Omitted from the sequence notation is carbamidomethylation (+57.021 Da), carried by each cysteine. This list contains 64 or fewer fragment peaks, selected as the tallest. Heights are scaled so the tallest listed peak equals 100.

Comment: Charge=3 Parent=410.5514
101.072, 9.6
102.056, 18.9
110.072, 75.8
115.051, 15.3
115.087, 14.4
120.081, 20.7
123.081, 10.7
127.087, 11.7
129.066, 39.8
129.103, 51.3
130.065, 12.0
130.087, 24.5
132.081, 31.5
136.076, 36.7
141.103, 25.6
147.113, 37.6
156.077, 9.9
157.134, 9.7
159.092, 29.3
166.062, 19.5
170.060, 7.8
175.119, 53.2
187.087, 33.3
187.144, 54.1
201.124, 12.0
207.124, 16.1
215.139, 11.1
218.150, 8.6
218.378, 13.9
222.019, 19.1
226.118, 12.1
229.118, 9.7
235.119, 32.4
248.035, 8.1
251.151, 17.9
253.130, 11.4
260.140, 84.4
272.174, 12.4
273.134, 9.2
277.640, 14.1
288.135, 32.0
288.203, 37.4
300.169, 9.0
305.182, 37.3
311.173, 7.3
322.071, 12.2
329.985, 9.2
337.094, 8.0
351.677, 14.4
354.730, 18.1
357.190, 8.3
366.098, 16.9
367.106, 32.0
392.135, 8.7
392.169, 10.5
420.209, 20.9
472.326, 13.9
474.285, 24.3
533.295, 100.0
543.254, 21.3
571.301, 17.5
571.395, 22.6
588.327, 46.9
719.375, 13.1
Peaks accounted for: y1 +R 175.119; y2 +L 288.203; y3 +W 474.285; y4 +N 588.327; b2 +K[GG]N 357.190; b4 +EG 543.254; y4-NH3 571.301; E immonium 102.056; W immonium 159.092
Potential peptides: {"K[GG]NEGVNWLR": "very high"}
PTMs: a diglycine remnant of ubiquitin on K1 | Formula: C53H84N18O16 | Matched intensity: 17% | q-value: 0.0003 | Precursor neutral mass: 1228.632 Da

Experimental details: organism=Homo sapiens. The study develops a data-independent acquisition workflow for antibody-enriched diGly (ubiquitin remnant) peptides and applies it to TNF signaling and the circadian ubiquitinome in human cell lines. Sample details: strain: U2OS; material: cells; treatment: MG132 (proteasome inhibitor); dose: 10 µM; time: 4 h; medium: DMEM with 10% fetal bovine serum; extract: diGly (K-ε-GG) antibody enrichment; fraction: pool P2. Proteins were digested with trypsin. Run on Q Exactive, fragmented with HCD.